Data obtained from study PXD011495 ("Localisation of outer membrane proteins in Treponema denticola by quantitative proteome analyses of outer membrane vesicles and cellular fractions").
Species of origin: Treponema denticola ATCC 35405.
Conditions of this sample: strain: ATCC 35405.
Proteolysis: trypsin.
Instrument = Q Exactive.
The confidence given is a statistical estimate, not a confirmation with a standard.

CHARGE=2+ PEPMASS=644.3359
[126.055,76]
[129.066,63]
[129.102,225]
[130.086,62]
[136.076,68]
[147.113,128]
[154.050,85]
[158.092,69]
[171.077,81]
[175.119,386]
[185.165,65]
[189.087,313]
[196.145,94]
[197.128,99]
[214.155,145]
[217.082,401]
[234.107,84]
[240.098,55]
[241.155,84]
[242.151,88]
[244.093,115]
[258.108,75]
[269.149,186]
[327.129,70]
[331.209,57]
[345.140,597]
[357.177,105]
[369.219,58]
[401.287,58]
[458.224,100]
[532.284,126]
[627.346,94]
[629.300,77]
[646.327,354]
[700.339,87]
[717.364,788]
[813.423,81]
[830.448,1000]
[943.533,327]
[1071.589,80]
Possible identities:
1) SEQILANSNGVR	0.99
Modified residues: none; Calculated monoisotopic mass: 1286.6579 Da; Mass error: -0.5 ppm; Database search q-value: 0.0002; Taxon: Treponema denticola; Measured neutral mass: 1286.657 Da; Order not shown by the fragments: S1-E2, S8-N9, G10-V11
Fragment assignments: {"y_8": 830.448, "y_7": 717.364, "b_3": 345.140, "b_2": 217.082, "y_1": 175.119, "y_6": 646.327, "y_9": 943.533, "a_2": 189.087, "int(QI-28)": 214.155, "y_5": 532.284, "b_4": 458.224, "int(QI)": 242.151, "y_7-17": 700.339, "y_8-17": 813.423, "y_10": 1071.589, "y_6-17": 629.300, "int(EQ)": 258.108, "b_3-18": 327.129, "y_1-17": 158.092, "y_3": 331.209, "int(EQ-18)": 240.098}